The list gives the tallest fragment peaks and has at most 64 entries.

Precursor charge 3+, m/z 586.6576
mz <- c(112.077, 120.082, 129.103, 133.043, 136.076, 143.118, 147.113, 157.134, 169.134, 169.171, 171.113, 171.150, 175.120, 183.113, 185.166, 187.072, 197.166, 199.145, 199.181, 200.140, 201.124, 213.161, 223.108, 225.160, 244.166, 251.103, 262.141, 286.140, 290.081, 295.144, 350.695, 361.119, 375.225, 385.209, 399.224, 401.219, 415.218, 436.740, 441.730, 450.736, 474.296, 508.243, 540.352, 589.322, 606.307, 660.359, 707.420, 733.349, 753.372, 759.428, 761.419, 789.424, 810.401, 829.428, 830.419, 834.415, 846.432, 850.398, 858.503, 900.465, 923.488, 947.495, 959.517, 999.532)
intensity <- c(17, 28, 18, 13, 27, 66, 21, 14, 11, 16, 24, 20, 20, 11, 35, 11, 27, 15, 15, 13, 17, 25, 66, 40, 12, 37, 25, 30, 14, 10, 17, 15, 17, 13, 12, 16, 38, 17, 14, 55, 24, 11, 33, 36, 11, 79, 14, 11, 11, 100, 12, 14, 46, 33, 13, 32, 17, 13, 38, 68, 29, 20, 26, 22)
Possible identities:
1) (+42.01)-AGKLKC(+57.02)EAVVADVLDK (prob. 98%)
Chemical formula: C76H132N20O25S
Error: +6.6 ppm
Protein match: Peroxisomal multifunctional enzyme type 2 (HSD17B4, P51659)
Location: 420-435
Species: Homo sapiens
Order not shown by the fragments: A1-K5
Explained peaks: 147.113 y1, 262.141 y2, 375.225 y3, 474.296 y4, 589.322 y5, 660.359 y6, 759.428 y7, 858.503 y8, 540.352 b5, 350.695 b6++, 829.428 b7, 415.218 b7++, 900.465 b8, 450.736 b8++, 999.532 b9, 129.103 y1-H2O, 441.730 b8-H2O++, 286.140 internal-VAD, 361.119 internal-C(+57.02)EA, 385.209 internal-VVAD, 399.224 internal-EAVV, 133.043 immonium C(cam)

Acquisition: Species: Homo sapiens. Experimental condition: material: colorectal tissue, microdissected cells (FFPE); clinical group: adenoma. Digestion of the proteins employed trypsin. The technique used to fragment the peptides was HCD.